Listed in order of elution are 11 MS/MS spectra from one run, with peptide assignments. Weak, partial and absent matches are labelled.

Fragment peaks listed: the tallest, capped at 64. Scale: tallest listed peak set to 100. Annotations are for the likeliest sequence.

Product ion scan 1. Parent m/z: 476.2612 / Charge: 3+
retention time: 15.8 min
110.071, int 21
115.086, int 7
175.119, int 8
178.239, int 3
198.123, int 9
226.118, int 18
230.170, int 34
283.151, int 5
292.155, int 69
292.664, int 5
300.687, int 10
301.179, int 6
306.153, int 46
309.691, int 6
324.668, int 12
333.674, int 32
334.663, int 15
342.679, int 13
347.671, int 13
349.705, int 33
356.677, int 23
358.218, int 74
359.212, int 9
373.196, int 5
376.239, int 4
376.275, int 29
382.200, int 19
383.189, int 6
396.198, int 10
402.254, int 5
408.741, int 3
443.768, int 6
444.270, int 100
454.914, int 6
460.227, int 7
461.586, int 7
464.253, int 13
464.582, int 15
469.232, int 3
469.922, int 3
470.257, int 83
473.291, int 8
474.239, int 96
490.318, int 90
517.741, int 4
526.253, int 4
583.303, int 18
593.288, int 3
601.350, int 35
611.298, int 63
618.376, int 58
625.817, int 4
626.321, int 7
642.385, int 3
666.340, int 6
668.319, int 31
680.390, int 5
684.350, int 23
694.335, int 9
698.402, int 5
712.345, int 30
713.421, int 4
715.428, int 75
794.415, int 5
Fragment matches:
- 376.275: y1 +K[+229.1629]
- 490.318: y2 +N
- 618.376: y3 +Q
- 309.691: y3(2+)
- 715.428: y4 +P
- 358.218: y4(2+)
- 408.741: y5(2+) +T
- 359.212: b1 +[+229.1629]-E
- 474.239: b2 +D
- 611.298: b3 +H
- 306.153: b3(2+)
- 712.345: b4 +T
- 356.677: b4(2+)
- 469.232: b6(2+) +PQ
- 526.253: b7(2+) +N
- 473.291: y2-17
- 601.350: y3-17
- 301.179: y3-17(2+)
- 698.402: y4-17
- 349.705: y4-17(2+)
- 593.288: b3-18
- 694.335: b4-18
- 347.671: b4-18(2+)
- 396.198: b5-18(2+)
- 460.227: b6-18(2+)
- 517.741: b7-17(2+)
- 583.303: a3
- 684.350: a4
- 470.257: precursor-18(3+)
- 198.123: PQ-28 internal
- 226.118: PQ internal
- 110.071: immonium H
- 230.170: cleaved tag
Putative peptide: [+229.1629]-EDHTPQNK[+229.1629] [99%]
Protein: L-lactate dehydrogenase (LDHA, A0ABI7YCM0); Location: 44-51

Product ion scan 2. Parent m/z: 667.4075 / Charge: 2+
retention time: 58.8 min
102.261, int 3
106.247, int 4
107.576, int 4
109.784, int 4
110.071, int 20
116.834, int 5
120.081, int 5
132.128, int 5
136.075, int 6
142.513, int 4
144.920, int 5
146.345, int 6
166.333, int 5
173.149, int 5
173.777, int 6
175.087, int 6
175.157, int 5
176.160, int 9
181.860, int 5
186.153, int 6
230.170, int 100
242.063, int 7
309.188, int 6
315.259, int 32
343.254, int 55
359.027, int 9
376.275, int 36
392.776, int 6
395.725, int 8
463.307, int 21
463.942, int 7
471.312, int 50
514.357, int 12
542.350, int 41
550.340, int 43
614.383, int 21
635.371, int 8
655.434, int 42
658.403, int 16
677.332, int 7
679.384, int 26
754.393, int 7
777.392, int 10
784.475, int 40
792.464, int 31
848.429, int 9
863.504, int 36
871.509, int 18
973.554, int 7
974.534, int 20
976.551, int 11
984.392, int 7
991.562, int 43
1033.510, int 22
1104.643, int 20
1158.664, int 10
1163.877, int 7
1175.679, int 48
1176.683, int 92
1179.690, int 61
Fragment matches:
- 376.275: y1 +K[+229.1629]
- 463.307: y2 +S
- 550.340: y3 +S
- 679.384: y4 +E
- 792.464: y5 +L
- 863.504: y6 +A
- 991.562: y7 +Q
- 343.254: b1 +[+229.1629]-L
- 471.312: b2 +Q
- 542.350: b3 +A
- 655.434: b4 +L
- 784.475: b5 +E
- 871.509: b6 +S
- 973.554: y7-18
- 974.534: y7-17
- 315.259: a1
- 514.357: a3
- 658.403: precursor-18(2+)
- 230.170: cleaved tag
Putative peptide: [+229.1629]-LQALESSK[+229.1629] [99%]
Protein: CAAX prenyl protease (ZMPSTE24, A0ABI8AC98); Location: 466-473

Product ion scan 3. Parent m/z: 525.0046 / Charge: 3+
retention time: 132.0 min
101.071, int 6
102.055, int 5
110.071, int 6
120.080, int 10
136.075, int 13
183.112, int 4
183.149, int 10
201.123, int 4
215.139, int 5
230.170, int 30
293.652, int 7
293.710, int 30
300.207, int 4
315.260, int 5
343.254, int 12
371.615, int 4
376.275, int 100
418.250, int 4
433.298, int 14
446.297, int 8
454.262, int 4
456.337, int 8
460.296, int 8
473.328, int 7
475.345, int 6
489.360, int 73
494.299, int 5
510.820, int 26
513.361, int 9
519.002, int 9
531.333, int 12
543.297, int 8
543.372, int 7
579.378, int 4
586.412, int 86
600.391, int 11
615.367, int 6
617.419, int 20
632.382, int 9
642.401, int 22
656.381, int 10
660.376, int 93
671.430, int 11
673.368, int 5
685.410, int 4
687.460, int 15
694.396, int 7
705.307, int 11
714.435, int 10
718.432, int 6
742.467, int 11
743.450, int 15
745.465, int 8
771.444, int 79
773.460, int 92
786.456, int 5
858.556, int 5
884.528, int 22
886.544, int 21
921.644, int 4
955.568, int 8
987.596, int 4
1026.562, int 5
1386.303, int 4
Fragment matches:
- 376.275: y1 +K[+229.1629]
- 489.360: y2 +L
- 586.412: y3 +P
- 293.710: y3(2+)
- 687.460: y4 +T
- 418.250: b2 +[+229.1629]-TS
- 531.333: b3 +L
- 660.376: b4 +E
- 773.460: b5 +L
- 886.544: b6 +L
- 987.596: b7 +T
- 632.382: a4
- 745.465: a5
- 519.002: precursor-18(3+)
- 183.112: SL-18 internal
- 201.123: SL internal
- 215.139: LT internal
- 102.055: immonium E
- 230.170: cleaved tag
Putative peptide: [+229.1629]-TSLELLTPLK[+229.1629] [99%]
Protein: Vitamin K-dependent protein S (PROS1, A0ABI7XN73); Location: 623-632

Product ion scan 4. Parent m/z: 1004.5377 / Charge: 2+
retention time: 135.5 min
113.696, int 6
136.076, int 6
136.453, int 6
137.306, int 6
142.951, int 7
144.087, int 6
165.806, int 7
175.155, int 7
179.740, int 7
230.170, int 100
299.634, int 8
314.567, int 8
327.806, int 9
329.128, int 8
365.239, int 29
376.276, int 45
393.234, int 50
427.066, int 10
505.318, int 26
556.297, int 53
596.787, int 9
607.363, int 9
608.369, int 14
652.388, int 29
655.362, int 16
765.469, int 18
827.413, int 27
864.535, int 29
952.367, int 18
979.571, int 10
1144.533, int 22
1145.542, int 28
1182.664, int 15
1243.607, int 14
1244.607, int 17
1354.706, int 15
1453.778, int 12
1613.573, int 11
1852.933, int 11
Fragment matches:
- 376.276: y1 +K[+229.1629]
- 505.318: y2 +E
- 652.388: y3 +F
- 765.469: y4 +L
- 864.535: y5 +V
- 979.571: y6 +D
- 393.234: b1 +[+229.1629]-Y
- 556.297: b2 +Y
- 655.362: b3 +V
- 827.413: b5 +GD
- 1144.533: b8 +TTD
- 1243.607: b9 +V
- 365.239: a1
- 136.076: immonium Y
- 230.170: cleaved tag
- 1145.542: b8 13C
- 1244.607: b9 13C
Putative peptide: [+229.1629]-YYVGDTTDVLFEK[+229.1629] [99%]
Protein: 3-hydroxyanthranilate 3,4-dioxygenase (HAAO, A0ABI7XLV2); Location: 118-130

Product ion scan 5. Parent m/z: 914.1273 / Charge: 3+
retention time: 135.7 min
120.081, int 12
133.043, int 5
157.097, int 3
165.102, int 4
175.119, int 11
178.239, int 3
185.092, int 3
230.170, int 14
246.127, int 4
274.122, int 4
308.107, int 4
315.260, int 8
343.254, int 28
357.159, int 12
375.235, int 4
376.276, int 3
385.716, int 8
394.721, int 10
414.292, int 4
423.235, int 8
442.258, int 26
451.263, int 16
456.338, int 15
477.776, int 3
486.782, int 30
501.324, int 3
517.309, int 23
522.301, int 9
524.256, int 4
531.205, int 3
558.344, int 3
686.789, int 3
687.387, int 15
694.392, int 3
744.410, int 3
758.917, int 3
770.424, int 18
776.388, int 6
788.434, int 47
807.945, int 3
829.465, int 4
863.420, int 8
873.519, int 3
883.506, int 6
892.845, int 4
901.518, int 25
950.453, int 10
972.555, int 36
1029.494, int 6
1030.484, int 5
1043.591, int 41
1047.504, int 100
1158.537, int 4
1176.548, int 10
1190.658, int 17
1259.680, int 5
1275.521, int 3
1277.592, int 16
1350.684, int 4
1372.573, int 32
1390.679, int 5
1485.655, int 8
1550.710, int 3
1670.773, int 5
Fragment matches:
- 175.119: y1 +R
- 375.235: y3 +SI
- 517.309: y5 +AA
- 776.388: y8 +GSD
- 863.420: y9 +S
- 950.453: y10 +S
- 1047.504: y11 +P
- 524.256: y11(2+)
- 1176.548: y12 +E
- 1277.592: y13 +T
- 1390.679: y14 +L
- 1550.710: y15 +C[+57.0215]
- 343.254: b1 +[+229.1629]-L
- 414.292: b2 +A
- 501.324: b3 +S
- 558.344: b4 +G
- 687.387: b5 +E
- 788.434: b6 +T
- 901.518: b7 +I
- 972.555: b8 +A
- 1043.591: b9 +A
- 1190.658: b10 +F
- 1350.684: b11 +C[+57.0215]
- 1029.494: y11-18
- 1030.484: y11-17
- 1158.537: y12-18
- 770.424: b6-18
- 883.506: b7-18
- 315.260: a1
- 873.519: a7
- 157.097: PS-28 internal
- 185.092: PS internal
- 246.127: C[+57.0215]L-28 internal
- 274.122: C[+57.0215]L internal
- 308.107: FC[+57.0215] internal
- 531.205: PSSGSD internal
- 120.081: immonium F
- 133.043: immonium C(cam)
- 230.170: cleaved tag
Putative peptide: [+229.1629]-LASGETIAAFC[+57.0215]LTEPSSGSDAASIR [99%]
Protein: Very long-chain specific acyl-CoA dehydrogenase, mitochondrial (ACADVL, A0ABI7XNW4); Location: 205-229

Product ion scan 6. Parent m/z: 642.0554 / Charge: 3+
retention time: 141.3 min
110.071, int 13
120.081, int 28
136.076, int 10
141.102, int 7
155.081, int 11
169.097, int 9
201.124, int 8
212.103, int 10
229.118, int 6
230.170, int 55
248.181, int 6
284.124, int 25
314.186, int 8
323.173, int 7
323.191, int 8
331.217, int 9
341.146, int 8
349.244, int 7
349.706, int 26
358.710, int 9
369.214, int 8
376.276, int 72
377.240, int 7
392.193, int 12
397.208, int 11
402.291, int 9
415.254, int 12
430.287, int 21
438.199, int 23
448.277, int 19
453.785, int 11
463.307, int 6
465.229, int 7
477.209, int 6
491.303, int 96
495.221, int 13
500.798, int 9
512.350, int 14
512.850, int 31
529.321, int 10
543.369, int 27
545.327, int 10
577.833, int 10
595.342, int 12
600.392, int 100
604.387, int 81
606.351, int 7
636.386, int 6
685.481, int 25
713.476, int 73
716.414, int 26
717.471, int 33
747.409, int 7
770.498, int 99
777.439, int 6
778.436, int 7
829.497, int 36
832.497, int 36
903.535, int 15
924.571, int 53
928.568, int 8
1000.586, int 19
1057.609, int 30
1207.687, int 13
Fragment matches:
- 376.276: y1 +K[+229.1629]
- 491.303: y2 +D
- 604.387: y3 +I
- 717.471: y4 +L
- 832.497: y5 +D
- 903.535: y6 +A
- 1000.586: y7 +P
- 500.798: y7(2+)
- 1057.609: y8 +G
- 577.833: y9(2+) +P
- 606.351: y10(2+) +G
- 331.217: b1 +[+229.1629]-T
- 430.287: b2 +V
- 543.369: b3 +L
- 600.392: b4 +G
- 713.476: b5 +I
- 770.498: b6 +G
- 924.571: b8 +PG
- 1207.687: b11 +PAD
- 402.291: a2
- 685.481: a5
- 636.386: precursor-17(3+)
- 141.102: PA-28 internal
- 155.081: GP internal
- 169.097: PA internal
- 201.124: DL-28 internal
- 212.103: GPG internal
- 229.118: DL internal
- 284.124: PAD internal
- 323.173: PGPA internal
- 341.146: GPAD internal
- 397.208: PADL internal
- 438.199: PGPAD internal
- 230.170: cleaved tag
Putative peptide: [+229.1629]-TVLGIGPGPADLIDK[+229.1629] [99%]
Protein: peptidyl-tRNA hydrolase (PTRH2, A0ABI7Z4W9); Location: 158-172

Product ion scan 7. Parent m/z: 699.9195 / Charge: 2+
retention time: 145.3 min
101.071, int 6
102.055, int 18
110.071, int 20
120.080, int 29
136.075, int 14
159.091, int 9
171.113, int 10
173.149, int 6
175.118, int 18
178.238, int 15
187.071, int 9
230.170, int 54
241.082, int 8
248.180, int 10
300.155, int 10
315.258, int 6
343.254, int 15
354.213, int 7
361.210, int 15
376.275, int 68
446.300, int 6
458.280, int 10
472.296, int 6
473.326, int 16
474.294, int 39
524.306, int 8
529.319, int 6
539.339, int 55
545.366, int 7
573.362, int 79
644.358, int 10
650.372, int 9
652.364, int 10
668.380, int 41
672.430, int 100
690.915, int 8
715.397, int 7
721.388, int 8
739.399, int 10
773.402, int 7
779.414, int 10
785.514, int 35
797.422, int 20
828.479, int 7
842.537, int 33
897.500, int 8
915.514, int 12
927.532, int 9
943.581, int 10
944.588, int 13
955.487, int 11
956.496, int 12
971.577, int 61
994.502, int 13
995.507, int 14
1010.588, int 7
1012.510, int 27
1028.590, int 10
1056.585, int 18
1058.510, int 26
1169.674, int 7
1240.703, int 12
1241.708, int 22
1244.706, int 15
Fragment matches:
- 175.118: y1 +R
- 927.532: y8
- 1056.585: y9 +E
- 343.254: b1 +[+229.1629]-L
- 472.296: b2 +E
- 529.319: b3 +G
- 715.397: b4 +W
- 828.479: b5 +L
- 915.514: b6 +S
- 1028.590: b7 +L
- 354.213: y3-17
- 897.500: b6-18
- 1010.588: b7-18
- 315.258: a1
- 690.915: precursor-18(2+)
- 102.055: immonium E
- 159.091: immonium W
- 230.170: cleaved tag
Putative peptide: [+229.1629]-LEGWLSLPVR [90%]
Protein: Rho-associated protein kinase 2 (ROCK2, A0ABI7XUY4); Location: 1212-1221

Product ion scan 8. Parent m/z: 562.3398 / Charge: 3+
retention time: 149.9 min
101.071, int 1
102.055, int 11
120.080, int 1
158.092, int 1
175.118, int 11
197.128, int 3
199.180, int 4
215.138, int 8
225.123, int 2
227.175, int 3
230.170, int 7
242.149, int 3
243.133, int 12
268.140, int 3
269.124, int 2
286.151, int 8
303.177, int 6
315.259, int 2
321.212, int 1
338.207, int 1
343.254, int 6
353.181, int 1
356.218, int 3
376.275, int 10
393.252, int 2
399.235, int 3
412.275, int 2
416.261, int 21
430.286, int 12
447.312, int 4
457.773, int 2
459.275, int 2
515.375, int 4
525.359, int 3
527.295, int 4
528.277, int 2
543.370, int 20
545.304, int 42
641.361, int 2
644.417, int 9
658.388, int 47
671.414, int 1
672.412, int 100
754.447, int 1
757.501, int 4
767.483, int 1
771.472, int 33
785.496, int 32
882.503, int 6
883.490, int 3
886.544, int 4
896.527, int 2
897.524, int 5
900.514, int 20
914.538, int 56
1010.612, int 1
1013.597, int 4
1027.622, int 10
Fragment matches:
- 175.118: y1 +R
- 303.177: y2 +Q
- 416.261: y3 +L
- 545.304: y4 +E
- 658.388: y5 +L
- 771.472: y6 +L
- 900.514: y7 +E
- 1013.597: y8 +I
- 343.254: b1 +[+229.1629]-L
- 430.286: b2 +S
- 543.370: b3 +L
- 672.412: b4 +E
- 785.496: b5 +I
- 914.538: b6 +E
- 1027.622: b7 +L
- 158.092: y1-17
- 286.151: y2-17
- 399.235: y3-17
- 527.295: y4-18
- 528.277: y4-17
- 641.361: y5-17
- 754.447: y6-17
- 882.503: y7-18
- 883.490: y7-17
- 412.275: b2-18
- 525.359: b3-18
- 767.483: b5-18
- 896.527: b6-18
- 315.259: a1
- 515.375: a3
- 644.417: a4
- 757.501: a5
- 886.544: a6
- 199.180: LL-28 internal
- 215.138: LE-28 internal
- 225.123: LE-18 internal
- 227.175: LL internal
- 242.149: LQ internal
- 243.133: LE internal
- 338.207: LEI-18 internal
- 356.218: LEI internal
- 101.071: immonium Q
- 102.055: immonium E
- 230.170: cleaved tag
Putative peptide: [+229.1629]-LSLEIELLELQR [99%]
Protein: Sushi domain-containing protein (A0ABI7W889); Location: 179-190

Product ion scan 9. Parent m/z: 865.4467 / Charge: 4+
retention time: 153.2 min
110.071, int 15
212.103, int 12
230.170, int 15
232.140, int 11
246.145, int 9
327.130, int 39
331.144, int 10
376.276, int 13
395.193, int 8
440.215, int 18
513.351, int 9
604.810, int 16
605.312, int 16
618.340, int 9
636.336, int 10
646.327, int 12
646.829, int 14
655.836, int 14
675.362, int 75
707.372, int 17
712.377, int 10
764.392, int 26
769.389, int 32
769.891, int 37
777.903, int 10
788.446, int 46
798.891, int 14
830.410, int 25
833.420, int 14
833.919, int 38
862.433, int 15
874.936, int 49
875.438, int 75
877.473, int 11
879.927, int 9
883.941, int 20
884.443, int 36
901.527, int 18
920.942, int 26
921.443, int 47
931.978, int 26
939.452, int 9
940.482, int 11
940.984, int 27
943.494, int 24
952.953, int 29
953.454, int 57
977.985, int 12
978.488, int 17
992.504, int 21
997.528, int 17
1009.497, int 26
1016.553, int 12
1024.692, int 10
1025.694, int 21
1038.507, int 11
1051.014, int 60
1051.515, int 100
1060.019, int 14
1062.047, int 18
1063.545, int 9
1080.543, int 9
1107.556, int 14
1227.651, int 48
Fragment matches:
- 232.140: y2 +GR
- 618.340: y5 +C[+57.0215]II
- 675.362: y6 +G
- 788.446: y7 +I
- 901.527: y8 +L
- 1016.553: y9 +D
- 1227.651: y11 +PN
- 636.336: b3 +[+229.1629]-GYW
- 707.372: b4 +A
- 764.392: b5 +G
- 877.473: b6 +L
- 992.504: b7 +D
- 1063.545: b8 +A
- 952.953: b16(2+)
- 1009.497: b17(2+) +L
- 1060.019: b18(2+) +T
- 1051.014: b18-18(2+)
- 1051.515: b18-17(2+)
- 1107.556: b19-18(2+)
- 212.103: PN internal
- 327.130: PND internal
- 331.144: IGC[+57.0215] internal
- 440.215: IPND internal
- 110.071: immonium H
- 230.170: cleaved tag
- 953.454: b16(2+) 13C
Putative peptide: [+229.1629]-GYWAGLDASAQTTSHELTIPNDLIGC[+57.0215]IIGR [99%]
Protein: K Homology domain-containing protein (PCBP2, A0ABI8A4D5); Location: 277-306

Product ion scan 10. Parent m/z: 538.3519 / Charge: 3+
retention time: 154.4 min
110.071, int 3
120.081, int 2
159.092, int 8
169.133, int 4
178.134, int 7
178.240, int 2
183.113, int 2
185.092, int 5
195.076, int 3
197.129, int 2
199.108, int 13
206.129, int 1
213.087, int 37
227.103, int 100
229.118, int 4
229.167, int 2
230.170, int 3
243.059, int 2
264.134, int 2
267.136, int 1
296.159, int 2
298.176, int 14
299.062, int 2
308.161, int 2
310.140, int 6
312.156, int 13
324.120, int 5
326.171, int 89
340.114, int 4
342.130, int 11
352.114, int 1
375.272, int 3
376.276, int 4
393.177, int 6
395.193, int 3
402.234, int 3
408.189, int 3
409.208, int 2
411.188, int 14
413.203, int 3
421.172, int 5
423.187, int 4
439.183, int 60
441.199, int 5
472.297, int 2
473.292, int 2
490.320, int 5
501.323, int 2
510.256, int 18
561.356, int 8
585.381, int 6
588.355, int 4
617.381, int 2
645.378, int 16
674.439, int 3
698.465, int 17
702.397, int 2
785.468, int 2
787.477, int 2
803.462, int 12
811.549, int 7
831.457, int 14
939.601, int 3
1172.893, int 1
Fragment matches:
- 376.276: y1 +K[+229.1629]
- 490.320: y2 +N
- 561.356: y3 +A
- 674.439: y4 +I
- 472.297: b2 +[+229.1629]-LE
- 585.381: b3 +L
- 698.465: b4 +L
- 811.549: b5 +L
- 939.601: b6 +Q
- 473.292: y2-17
- 785.468: y5-17
- 230.170: cleaved tag
Putative peptide: [+229.1629]-LELLLQIANK[+229.1629] [90%]
Protein: Microtubule actin crosslinking factor 1 (MACF1, A0ABI8AGN4); Location: 458-467

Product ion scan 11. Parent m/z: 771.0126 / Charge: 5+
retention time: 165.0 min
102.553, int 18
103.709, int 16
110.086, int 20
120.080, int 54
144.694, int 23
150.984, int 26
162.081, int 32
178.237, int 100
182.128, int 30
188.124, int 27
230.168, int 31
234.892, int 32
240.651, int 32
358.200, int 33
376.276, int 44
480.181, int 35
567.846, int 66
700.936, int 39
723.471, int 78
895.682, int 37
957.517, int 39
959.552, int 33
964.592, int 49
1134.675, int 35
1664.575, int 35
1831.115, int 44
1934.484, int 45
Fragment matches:
- 376.276: y1 +K[+229.1629]
- 723.471: y4 +PLH
- 1134.675: y9
- 567.846: y9(2+)
- 957.517: b7
- 230.168: cleaved tag
Putative peptide: [+229.1629]-AASQQEIEQSIETLNMLMLDLEPTAAAPLHK[+229.1629] [60%]

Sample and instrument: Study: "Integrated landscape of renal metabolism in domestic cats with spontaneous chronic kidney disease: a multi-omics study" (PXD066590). organism=Felis catus. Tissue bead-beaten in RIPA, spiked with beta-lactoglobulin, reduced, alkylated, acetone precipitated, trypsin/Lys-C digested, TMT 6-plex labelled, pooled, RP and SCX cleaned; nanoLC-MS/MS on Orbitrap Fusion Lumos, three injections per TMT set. Experimental condition: material: kidney medulla. The protease used was trypsin. Instrument of acquisition: Orbitrap Fusion Lumos.